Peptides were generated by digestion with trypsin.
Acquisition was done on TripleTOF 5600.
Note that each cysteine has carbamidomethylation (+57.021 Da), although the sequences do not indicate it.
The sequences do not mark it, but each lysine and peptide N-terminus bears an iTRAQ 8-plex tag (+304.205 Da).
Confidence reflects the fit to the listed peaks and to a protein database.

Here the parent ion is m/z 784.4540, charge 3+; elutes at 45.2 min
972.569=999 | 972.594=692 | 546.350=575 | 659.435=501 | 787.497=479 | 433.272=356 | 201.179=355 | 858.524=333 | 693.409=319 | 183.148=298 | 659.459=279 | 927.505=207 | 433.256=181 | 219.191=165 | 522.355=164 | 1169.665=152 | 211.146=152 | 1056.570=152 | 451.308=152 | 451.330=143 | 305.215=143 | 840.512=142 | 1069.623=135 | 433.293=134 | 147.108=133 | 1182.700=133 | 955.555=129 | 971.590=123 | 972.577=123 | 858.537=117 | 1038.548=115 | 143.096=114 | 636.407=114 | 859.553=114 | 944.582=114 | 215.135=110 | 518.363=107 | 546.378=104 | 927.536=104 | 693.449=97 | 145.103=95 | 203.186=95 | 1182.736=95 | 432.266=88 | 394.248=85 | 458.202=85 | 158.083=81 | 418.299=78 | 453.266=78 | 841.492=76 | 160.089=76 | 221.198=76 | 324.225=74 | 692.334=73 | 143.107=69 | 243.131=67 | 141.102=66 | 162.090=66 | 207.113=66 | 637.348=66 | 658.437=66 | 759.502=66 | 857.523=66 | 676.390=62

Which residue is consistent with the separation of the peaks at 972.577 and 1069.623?
Here the gap is 97.046, a match for proline (P) with its residue mass of 97.053.

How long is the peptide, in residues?
A total of 16 residues.

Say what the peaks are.
intact tag (305.215); b1 (433.272); a2 (518.363); y2 (522.355); b2 (546.350); y3 (636.407); b3 (659.435); y4-NH3 (676.390); y4 (693.409); a4 (759.502); b4 (787.497); b5-H2O (840.512); b5-NH3 (841.492); b5 (858.537); y6 (927.505); a6 (944.582); b6-NH3 (955.555); b6 (972.577); y7-H2O (1038.548); y7 (1056.570); b7 (1069.623); y8 (1169.665); b8 (1182.700)

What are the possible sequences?
1) QLLQANPILESFGNAK	near certain, 99%

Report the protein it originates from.
Myosin-10 (Myh10, Q61879), residues 217 to 232.

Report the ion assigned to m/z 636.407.
At m/z 636.407: y3, corresponding to the last 3 residues (NAK), charge 1+.